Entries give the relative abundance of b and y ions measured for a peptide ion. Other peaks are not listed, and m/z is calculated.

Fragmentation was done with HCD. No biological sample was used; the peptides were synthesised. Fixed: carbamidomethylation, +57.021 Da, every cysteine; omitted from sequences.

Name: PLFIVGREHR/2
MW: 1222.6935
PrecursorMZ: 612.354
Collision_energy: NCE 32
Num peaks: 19
175.119 100 y1
211.144 46 b2
312.178 90 y2
358.213 46 b3
377.209 3 y6^2
433.751 4 y7^2
441.220 7 y3
471.297 14 b4
507.286 16 y8^2
563.828 12 y9^2
570.365 5 b5
597.322 3 y4
654.343 10 y5
753.411 7 y6
783.488 9 b7
866.495 8 y7
912.530 55 b8
1013.564 8 y8
1049.589 45 b9

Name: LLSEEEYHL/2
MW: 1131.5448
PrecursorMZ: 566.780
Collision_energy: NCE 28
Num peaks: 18
132.102 1 y1
227.175 34 b2
269.161 20 y2
314.207 4 b3
410.180 1 y6^2
432.224 8 y3
443.250 1 b4
453.696 3 y7^2
501.232 4 b8^2
510.238 3 y8^2
561.267 5 y4
572.293 1 b5
690.309 12 y5
701.335 1 b6
819.352 9 y6
906.384 100 y7
1001.457 2 b8
1019.468 11 y8

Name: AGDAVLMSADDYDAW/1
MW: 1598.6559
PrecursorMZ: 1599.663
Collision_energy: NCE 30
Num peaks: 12
205.097 8 y1
244.093 44 b3
276.134 7 y2
315.130 78 b4
414.198 100 b5
527.282 99 b6
658.323 37 b7
745.355 19 b8
816.392 6 b9
931.419 5 b10
1046.446 9 b11
1324.536 6 b13

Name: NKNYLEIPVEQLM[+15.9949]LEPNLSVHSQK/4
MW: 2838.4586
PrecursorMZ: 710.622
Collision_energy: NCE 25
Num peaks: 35
147.113 4 y1
275.171 3 y2
362.203 7 y3
438.235 18 b7^2
486.761 23 b8^2
499.262 10 y4
504.601 8 y13^3
505.275 62 y9^2
536.295 6 b9^2
547.287 7 y14^3
569.796 12 y10^2
590.301 4 y15^3
598.331 6 y5
600.817 8 b10^2
623.324 4 y16^3
626.338 17 y11^2
633.336 14 b5
655.675 100 y17^3
664.846 11 b11^2
685.363 13 y6
699.856 41 y12^2
721.388 8 b12^2
756.398 44 y13^2
762.378 16 b6
794.906 7 b13^2
820.427 29 y14^2
828.433 6 y21^3
875.462 63 b7
884.949 46 y15^2
934.483 10 y16^2
983.009 53 y17^2
1009.543 53 y9
1071.583 13 b9
1138.585 6 y10
1200.626 6 b10

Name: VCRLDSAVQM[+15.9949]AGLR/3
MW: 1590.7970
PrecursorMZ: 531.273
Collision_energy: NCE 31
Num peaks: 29
175.119 12 y1
260.106 1 b2
282.152 4 y5^2
288.203 3 y2
322.663 4 b5^2
345.224 28 y3
346.181 12 y6^2
366.179 6 b6^2
395.716 6 y7^2
401.697 13 b7^2
416.207 3 b3
416.262 49 y4
451.232 5 b8^2
474.750 1 y9^2
515.261 6 b9^2
529.292 2 b4
563.297 53 y5
588.779 5 b10^2
644.318 14 b5
666.856 3 y12^2
691.356 63 y6
731.350 15 b6
746.872 7 y13^2
790.424 10 y7
802.388 100 b7
861.461 1 y8
901.456 31 b8
948.493 1 y9
1029.515 5 b9

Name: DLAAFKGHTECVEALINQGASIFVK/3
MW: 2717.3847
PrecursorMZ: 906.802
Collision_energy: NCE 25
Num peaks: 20
147.113 29 y1
229.118 28 b2
246.181 11 y2
300.155 26 b3
371.193 13 b4
393.250 17 y3
593.366 13 y5
615.782 14 b11^2
665.316 12 b12^2
721.424 32 y7
729.838 34 b13^2
765.356 92 b14^2
821.898 100 b15^2
849.483 25 y8
878.440 53 b16^2
935.462 19 b17^2
963.526 83 y9
999.491 27 b18^2
1076.610 48 y10
1163.578 11 b22^2

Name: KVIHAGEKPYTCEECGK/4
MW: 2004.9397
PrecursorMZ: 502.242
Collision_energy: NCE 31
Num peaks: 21
147.113 29 y1
204.134 29 y2
239.660 38 b4^2
364.165 48 y3
375.213 8 b10^3
391.644 12 y6^2
442.168 12 y7^2
478.314 23 b4
493.208 49 y4
555.905 64 y14^3
572.226 15 y9^2
593.599 38 y15^3
622.250 55 y5
626.622 100 y16^3
636.273 15 y10^2
729.305 72 y12^2
764.824 67 y13^2
782.281 61 y6
833.353 13 y14^2
883.328 26 y7
1143.445 28 y9

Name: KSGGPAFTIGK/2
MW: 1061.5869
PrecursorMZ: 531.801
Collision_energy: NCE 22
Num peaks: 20
147.113 9 y1
204.134 31 y2
216.134 12 b2
317.218 8 y3
330.177 4 b4
367.216 1 y7^2
373.695 2 b8^2
418.266 8 y4
458.748 2 b10^2
467.753 2 y10^2
498.267 3 b6
565.334 5 y5
645.336 7 b7
733.424 9 y7
746.383 9 b8
790.446 3 y8
847.467 25 y9
859.467 22 b9
916.489 15 b10
934.499 100 y10

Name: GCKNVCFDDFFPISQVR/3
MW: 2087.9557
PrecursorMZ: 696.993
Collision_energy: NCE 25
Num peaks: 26
175.119 2 y1
218.059 1 b2
274.187 1 y2
346.154 1 b3
350.211 38 y6^2
402.246 2 y3
423.745 10 y7^2
433.686 1 b7^2
460.197 1 b4
489.278 11 y4
491.199 1 b8^2
548.713 6 b9^2
559.266 4 b5
602.362 6 y5
622.247 5 b10^2
695.781 4 b11^2
699.415 100 y6
719.296 3 b6
846.483 11 y7
936.459 1 y15^2
993.552 2 y8
1096.419 5 b9
1108.579 2 y9
1223.605 1 y10
1243.487 8 b10
1390.555 5 b11

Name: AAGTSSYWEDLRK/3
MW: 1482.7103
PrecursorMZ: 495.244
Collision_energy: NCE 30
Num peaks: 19
143.081 35 b2
147.113 6 y1
200.103 4 b3
208.653 1 y3^2
303.214 5 y2
416.298 21 y3
423.727 6 y6^2
505.259 8 y7^2
531.325 14 y4
548.775 13 y8^2
592.291 36 y9^2
642.815 16 y10^2
660.367 27 y5
671.325 100 y11^2
706.844 29 y12^2
846.447 55 y6
1009.510 19 y7
1096.542 12 y8
1183.574 12 y9

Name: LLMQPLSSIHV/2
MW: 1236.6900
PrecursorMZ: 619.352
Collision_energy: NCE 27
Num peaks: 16
227.175 39 b2
255.145 15 y2
358.216 8 b3
368.229 2 y3
376.719 8 y7^2
440.748 1 y8^2
455.261 4 y4
486.274 7 b4
506.268 4 y9^2
542.293 9 y5
562.810 1 y10^2
655.377 4 y6
752.430 100 y7
880.489 8 y8
1011.529 30 y9
1124.613 3 y10

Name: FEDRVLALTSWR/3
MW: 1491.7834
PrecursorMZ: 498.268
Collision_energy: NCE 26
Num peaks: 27
175.119 4 y1
224.619 1 y3^2
274.627 3 b4^2
275.143 8 y4^2
277.118 6 b2
324.161 5 b5^2
331.685 6 y5^2
361.198 9 y2
367.203 11 y6^2
380.703 10 b6^2
392.145 1 b3
416.222 10 b7^2
448.230 42 y3
472.764 2 b8^2
523.287 3 b9^2
548.246 6 b4
549.278 100 y4
608.844 44 y10^2
647.315 21 b5
662.362 34 y5
673.365 36 y11^2
733.399 31 y6
760.399 17 b6
831.436 61 b7
846.483 2 y7
944.520 12 b8
1045.568 1 b9

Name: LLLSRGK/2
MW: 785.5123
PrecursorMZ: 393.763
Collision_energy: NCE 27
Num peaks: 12
147.113 1 y1
204.134 1 y2
227.175 21 b2
280.679 5 y5^2
337.221 10 y6^2
340.259 1 b3
360.235 1 y3
447.267 17 y4
560.352 100 y5
583.393 1 b5
640.414 1 b6
673.436 23 y6